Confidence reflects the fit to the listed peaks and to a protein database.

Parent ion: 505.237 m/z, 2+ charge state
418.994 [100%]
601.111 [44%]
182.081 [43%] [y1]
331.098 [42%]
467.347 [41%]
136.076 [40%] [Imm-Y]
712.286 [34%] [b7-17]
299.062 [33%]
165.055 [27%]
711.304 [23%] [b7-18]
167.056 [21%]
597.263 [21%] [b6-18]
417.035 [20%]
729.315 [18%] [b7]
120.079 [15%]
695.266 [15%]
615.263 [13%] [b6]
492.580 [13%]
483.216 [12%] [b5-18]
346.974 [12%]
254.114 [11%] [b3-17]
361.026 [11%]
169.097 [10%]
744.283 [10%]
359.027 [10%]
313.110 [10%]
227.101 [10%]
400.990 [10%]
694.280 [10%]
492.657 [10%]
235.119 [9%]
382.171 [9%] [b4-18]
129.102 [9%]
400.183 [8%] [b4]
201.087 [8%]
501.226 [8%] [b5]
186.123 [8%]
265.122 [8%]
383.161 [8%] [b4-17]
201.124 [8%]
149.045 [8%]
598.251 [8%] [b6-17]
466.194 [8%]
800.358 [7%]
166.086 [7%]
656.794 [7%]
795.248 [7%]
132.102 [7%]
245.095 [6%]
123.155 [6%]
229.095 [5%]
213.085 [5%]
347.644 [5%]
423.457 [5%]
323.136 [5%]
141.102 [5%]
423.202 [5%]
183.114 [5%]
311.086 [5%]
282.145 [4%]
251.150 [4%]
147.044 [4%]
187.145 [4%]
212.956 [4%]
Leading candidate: QAAETNNVY 0.99
Modifications: none
Formula: C42H64N12O17
Calculated mass: 1008.4512 Da
Bond coverage: 5 of 8
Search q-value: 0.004
From protein: Serine-protein kinase ATM (ATM, Q13315)
Position in protein: 1425-1433
Organism: Homo sapiens

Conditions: The sample comes from Homo sapiens. Enzyme field: none; sample not digested. Mass spectrometer used: Q Exactive.